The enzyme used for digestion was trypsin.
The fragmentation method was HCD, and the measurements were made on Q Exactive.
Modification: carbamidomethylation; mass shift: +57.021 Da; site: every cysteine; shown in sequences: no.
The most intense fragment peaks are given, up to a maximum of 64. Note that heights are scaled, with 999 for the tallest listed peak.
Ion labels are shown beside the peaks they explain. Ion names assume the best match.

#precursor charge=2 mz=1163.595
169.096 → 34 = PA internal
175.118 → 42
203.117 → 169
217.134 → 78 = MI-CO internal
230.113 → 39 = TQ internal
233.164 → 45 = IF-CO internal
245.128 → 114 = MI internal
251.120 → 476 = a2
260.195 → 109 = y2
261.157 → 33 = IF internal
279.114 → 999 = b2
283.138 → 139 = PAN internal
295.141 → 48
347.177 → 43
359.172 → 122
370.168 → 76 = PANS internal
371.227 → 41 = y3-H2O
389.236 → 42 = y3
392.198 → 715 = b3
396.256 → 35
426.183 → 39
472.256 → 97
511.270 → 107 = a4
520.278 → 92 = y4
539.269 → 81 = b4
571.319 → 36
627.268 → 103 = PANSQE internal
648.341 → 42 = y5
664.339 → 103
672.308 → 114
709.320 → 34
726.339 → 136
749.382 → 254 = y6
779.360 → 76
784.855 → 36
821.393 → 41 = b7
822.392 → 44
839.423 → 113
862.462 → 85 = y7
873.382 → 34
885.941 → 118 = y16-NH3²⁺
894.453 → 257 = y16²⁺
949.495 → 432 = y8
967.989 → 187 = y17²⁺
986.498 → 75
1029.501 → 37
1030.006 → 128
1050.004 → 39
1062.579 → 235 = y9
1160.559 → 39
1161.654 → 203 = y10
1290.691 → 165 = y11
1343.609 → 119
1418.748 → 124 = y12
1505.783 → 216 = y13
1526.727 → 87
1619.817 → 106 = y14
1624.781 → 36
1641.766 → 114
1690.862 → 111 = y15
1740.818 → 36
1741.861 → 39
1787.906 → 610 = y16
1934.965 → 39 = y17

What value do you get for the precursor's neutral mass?
The calculation (m/z − 1.00728) × 2 returns 2325.175 Da.

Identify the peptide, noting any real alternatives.
FMIFPANSQEVISITQMEIK
Probability correct: 0.99

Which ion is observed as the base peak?
mz=279.114; ion=b2; description=the first 2 residues (FM), charge 1+

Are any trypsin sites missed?
None were missed.

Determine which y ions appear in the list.
y2, y3, y4, y5, y6, y7, y8, y9, y10, y11, y12, y13, y14, y15, y16 and y17.